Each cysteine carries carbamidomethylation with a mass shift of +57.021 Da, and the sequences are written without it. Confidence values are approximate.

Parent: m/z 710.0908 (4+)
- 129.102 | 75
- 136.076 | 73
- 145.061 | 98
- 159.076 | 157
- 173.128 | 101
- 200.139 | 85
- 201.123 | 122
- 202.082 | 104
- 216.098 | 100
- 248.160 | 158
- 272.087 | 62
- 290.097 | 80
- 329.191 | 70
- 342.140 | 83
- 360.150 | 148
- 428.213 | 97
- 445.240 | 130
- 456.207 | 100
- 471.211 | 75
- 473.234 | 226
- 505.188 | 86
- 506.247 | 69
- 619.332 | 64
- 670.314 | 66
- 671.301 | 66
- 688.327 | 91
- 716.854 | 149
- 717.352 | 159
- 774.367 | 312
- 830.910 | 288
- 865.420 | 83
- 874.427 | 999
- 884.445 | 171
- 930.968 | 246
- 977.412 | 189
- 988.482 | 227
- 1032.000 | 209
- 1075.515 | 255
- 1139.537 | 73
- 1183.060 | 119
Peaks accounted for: y1-H2O+ = 129.102; imm Y = 136.076; int. GS = 145.061; b2+ = 159.076; int. IS-CO = 173.128; int. IS = 201.123; int. SN = 202.082; int. SGA = 216.098; y2+ = 248.160; int. SSD-H2O = 272.087; int. SSD = 290.097; b4-H2O+ = 342.140; b4+ = 360.150; a5+ = 445.240; b5-NH3+ = 456.207; b5+ = 473.234; y4+ = 506.247; y5+ = 619.332; b8-H2O+ = 670.314; b8-NH3+ = 671.301; b8+ = 688.327; y11++ = 716.854; y18+++ = 717.352; y12++ = 774.367; y13++ = 830.910; y14-H2O++ = 865.420; y14++ = 874.427; y7+ = 884.445; y15++ = 930.968; b11+ = 977.412; y16++ = 988.482; y17++ = 1032.000; y18++ = 1075.515; y20++ = 1139.537; y21++ = 1183.060
Ranked matches:
1. TGSNISGASSDISLDEQYKHQLEETK 0.99
Modifications: none | Calculated monoisotopic mass: 2836.3363 Da | Precursor error: -0.8 ppm | Bond coverage: 16 of 25 | From protein: Oxysterol-binding protein 1 (OSBP, P22059) | Species: Homo sapiens | Observed mass: 2836.334 Da | Order not fixed by the main ion series: T1-G2, S3-N4, G7-A8, E16-K19, H20-Q21, T25-K26

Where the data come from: In terms of species, the sample is from Homo sapiens. Protein digestion was performed with trypsin. The fragments were produced by HCD.